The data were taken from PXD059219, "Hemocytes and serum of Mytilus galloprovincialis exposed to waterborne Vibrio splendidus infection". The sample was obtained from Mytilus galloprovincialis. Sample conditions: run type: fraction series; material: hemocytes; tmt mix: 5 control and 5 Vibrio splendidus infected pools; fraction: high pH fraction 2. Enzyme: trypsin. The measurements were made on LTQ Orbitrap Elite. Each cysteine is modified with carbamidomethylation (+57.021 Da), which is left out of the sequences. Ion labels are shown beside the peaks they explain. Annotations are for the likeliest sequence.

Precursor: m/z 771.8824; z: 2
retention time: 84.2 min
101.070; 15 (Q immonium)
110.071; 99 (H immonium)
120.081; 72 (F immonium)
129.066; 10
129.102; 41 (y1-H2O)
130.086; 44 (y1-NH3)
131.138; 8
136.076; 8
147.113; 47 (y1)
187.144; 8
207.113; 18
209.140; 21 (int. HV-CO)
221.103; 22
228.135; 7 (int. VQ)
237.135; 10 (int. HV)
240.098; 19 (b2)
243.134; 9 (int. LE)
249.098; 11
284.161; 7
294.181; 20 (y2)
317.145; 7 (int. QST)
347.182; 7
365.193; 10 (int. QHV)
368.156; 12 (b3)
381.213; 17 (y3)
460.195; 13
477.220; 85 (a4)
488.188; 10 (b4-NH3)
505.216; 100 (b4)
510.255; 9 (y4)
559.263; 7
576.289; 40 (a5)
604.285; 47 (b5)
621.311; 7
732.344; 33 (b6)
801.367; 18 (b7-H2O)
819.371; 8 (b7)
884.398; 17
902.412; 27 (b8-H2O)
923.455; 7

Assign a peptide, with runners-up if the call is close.
(-17.03)-QQQHVQSTLESFK (99%)